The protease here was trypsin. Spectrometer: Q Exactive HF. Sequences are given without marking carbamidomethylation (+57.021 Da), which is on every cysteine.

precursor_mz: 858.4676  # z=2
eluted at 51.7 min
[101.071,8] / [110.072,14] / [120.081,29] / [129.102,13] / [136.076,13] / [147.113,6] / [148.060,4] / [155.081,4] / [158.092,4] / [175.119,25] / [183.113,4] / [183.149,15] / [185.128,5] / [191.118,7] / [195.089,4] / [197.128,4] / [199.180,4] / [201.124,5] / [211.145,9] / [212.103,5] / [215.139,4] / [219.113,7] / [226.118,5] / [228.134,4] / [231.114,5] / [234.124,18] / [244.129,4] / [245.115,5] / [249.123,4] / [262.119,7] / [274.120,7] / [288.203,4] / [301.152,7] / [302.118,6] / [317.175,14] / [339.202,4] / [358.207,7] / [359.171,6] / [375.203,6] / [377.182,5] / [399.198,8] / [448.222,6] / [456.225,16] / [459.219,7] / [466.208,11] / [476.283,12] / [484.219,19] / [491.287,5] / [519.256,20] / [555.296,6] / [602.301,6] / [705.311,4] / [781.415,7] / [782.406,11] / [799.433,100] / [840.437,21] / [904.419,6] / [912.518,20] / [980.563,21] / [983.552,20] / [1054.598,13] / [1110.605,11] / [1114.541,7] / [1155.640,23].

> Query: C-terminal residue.
Arginine, R.

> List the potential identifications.
FTQALTAAIPPESLTR 99%

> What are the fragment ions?
101.071 = imm. Q, 120.081 = imm. F, 158.092 = y1-NH3, 175.119 = y1, 183.113 = internal SL-H2O, 183.149 = internal IP-CO, 185.128 = internal AL, 197.128 = internal LT-H2O, 201.124 = internal SL, 211.145 = internal IP, 215.139 = internal LT, 226.118 = internal TAA-H2O, 231.114 = b2-H2O, 244.129 = internal TAA, 249.123 = b2, 301.152 = internal TQA, 359.171 = b3-H2O, 377.182 = b3, 448.222 = b4, 476.283 = y4, 781.415 = y7-H2O, 782.406 = y7-NH3, 799.433 = y7, 912.518 = y8, 983.552 = y9, 1054.598 = y10, 1155.640 = y11

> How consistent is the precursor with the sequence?
The calculated m/z comes out at 858.4700, for an error of -2.8 ppm.

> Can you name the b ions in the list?
b2, b3 and b4.

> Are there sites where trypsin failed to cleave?
None were missed.